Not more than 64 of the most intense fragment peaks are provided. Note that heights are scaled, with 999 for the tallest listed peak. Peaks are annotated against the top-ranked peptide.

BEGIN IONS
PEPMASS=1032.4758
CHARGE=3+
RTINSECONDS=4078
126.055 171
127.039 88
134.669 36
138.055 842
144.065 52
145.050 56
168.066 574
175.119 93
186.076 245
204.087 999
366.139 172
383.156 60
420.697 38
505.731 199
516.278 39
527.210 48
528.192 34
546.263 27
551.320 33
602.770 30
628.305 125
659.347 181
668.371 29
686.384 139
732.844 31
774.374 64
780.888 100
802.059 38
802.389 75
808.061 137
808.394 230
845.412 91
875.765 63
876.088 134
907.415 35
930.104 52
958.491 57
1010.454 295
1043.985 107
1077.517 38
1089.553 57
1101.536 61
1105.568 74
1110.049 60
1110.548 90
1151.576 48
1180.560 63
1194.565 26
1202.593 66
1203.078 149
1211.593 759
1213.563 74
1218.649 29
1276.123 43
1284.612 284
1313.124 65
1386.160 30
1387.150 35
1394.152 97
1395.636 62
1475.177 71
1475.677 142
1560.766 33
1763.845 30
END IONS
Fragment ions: 138.055 [ox HexNAc fragment]; 144.065 [ox HexNAc fragment]; 168.066 [ox HexNAc-2H2O]; 175.119 [y1]; 186.076 [ox HexNAc-H2O]; 204.087 [ox HexNAc]; 366.139 [ox HexHexNAc]; 528.192 [ox Hex2HexNAc]; 546.263 [y4]; 659.347 [y5]; 774.374 [y6]; 808.061 [Y1(3+)]; 808.394 [Y1(3+) iso1]; 845.412 [y7]; 958.491 [y8]; 1105.568 [y9]; 1110.049 [Y0(2+)]; 1110.548 [Y0(2+) iso1]; 1211.593 [Y1(2+)]; 1218.649 [y10]; 1284.612 [Y1+Fuc(2+)]; 1313.124 [Y2(2+)]; 1386.160 [Y2+Fuc(2+)]; 1394.152 [Y3(2+)]; 1475.177 [Y4(2+)]; 1475.677 [Y4(2+) iso1]
Proposed peptides:
* EDVYRN(+876.32)HSIFLADINQER - strong, 90%
Mods: an N-glycan of composition HexNAc2Hex2Fuc1 on N6 | Molecular formula: C130H203N31O56 | Monoisotopic mass: 3094.3990 Da | Error: +2.1 ppm | Matched intensity: 66% | Cleavages seen: 8 of 17 | Taxon: Homo sapiens

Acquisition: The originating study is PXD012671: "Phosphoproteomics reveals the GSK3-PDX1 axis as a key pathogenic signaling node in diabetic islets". The study's record names Homo sapiens and Mus musculus. Experimental condition: material: pancreatic islets. The digestion used trypsin. Mass spectrometer: Q Exactive. Fragmentation method: HCD.